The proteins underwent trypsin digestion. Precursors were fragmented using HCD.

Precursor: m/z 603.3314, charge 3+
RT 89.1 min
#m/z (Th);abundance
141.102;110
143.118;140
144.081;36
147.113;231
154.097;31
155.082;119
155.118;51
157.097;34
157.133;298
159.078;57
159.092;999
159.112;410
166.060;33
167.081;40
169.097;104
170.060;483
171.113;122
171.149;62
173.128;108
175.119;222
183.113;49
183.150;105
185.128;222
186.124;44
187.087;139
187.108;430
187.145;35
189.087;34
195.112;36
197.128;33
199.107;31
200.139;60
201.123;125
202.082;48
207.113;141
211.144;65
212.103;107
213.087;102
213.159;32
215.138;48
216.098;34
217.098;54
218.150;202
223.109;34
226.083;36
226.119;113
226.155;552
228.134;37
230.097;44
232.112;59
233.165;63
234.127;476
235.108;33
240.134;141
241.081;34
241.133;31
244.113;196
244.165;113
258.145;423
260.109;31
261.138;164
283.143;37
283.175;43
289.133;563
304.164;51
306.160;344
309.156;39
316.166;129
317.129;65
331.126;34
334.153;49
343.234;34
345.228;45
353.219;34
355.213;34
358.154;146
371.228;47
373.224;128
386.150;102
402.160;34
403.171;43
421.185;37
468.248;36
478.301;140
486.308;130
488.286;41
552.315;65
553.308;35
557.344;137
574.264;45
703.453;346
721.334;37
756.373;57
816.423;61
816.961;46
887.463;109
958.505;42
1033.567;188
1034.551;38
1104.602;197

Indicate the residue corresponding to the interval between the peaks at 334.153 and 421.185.
The peaks are 87.032 apart, matching serine (S) with residue mass 87.032.

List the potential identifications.
WFSVALASNEPKFIAK
Confidence in the match: confident

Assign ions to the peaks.
147.113 y1
159.092 W immonium
200.139 y2-H2O
201.123 y2-NH3
218.150 y2
240.134 internal SVA-H2O
258.145 internal SVA
306.160 a2
331.126 internal SNE
334.153 b2
371.228 internal SVAL
373.224 internal PKF
402.160 internal ASNE
403.171 b3-H2O
421.185 b3
478.301 y4
486.308 internal PKFI
557.344 internal PKFIA
703.453 y6
1033.567 y9
1104.602 y10

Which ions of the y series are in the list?
y1, y2, y4, y6, y9 and y10.

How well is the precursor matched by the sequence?
Error in ppm: +3.0 (calculated m/z 603.3296).

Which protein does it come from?
Uterocalin (Q28388), residues 37 to 52 (shared; other genes: 4).